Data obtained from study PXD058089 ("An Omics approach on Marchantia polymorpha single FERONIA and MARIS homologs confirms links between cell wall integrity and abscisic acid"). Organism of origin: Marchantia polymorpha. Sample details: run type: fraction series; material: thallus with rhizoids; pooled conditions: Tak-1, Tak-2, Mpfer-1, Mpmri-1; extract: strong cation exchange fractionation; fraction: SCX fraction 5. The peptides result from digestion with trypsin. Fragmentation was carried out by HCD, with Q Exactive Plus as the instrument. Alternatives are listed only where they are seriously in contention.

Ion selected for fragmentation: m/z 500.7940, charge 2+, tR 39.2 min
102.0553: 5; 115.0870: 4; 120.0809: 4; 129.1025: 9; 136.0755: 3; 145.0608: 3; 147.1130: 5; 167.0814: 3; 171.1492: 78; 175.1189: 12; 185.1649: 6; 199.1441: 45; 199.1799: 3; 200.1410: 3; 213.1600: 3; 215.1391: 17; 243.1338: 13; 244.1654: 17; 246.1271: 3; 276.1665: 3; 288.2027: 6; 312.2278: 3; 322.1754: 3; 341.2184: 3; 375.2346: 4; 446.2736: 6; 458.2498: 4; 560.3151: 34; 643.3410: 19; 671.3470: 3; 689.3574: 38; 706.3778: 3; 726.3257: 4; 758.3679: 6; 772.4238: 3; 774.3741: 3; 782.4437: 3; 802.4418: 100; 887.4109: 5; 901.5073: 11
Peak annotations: y1 +R = 175.12, y3 +TV = 375.23, y4 +A = 446.27, y5 +N = 560.32, y6 +E = 689.36, y7 +L = 802.44, y8 +V = 901.51, b2 +VV = 199.14, b3 +L = 312.23, y6-H2O = 671.35, a2 = 171.15, int(VL-CO) = 185.16, int(VL) = 213.16, int(LE-CO) = 215.14, int(LE) = 243.13, immonium E = 102.06
Candidate sequences:
1) VVLENATVR	0.99
Chemical formula: C43H77N13O14
Monoisotopic mass: 999.5713 Da
Bond coverage: 7 of 8
Taxon: Marchantia polymorpha